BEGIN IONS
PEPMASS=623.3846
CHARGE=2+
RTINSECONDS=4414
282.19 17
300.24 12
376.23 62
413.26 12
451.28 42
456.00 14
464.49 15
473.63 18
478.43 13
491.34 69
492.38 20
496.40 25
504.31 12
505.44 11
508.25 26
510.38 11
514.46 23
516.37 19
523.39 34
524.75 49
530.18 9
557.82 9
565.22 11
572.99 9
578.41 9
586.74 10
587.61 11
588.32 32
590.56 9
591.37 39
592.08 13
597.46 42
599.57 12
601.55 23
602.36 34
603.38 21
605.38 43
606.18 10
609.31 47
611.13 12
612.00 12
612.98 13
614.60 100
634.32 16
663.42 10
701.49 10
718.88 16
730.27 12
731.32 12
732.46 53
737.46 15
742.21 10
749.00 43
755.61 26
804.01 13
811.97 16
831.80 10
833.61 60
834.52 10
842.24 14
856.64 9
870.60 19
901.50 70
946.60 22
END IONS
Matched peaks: b3-H2O (282.19); b3 (300.24); y1 (376.23); b4 (413.26); y2 (491.34); y2 M+1 (492.38); b5-H2O (496.40); b5 (514.46); y7++ (523.39); parent-H2O++ (614.60); y4 (732.46); b7-H2O (737.46); b7 (755.61); y5 (833.61); y5 M+1 (834.52); b8 (870.60); y6 (946.60)
Proposed peptide: VTVLTLQDK[+229.1629]
Confidence: very high
Mods: a TMT 6/10/11-plex tag on K9
Formula: C53[13C]4H101N12[15N]O17
Neutral mass: 1244.755 Da

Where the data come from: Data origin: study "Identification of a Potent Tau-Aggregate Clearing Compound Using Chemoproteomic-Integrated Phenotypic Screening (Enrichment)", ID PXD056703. The biological source of the sample is Homo sapiens. Recorded for this sample: strain: SH-SY5Y; material: cell lysate; extract: streptavidin enrichment of probe-labelled proteins. Digest: trypsin. Tandem mass spectra were obtained on Orbitrap Fusion Lumos by means of CID fragmentation. Fragment m/z values are accurate only to about 0.5.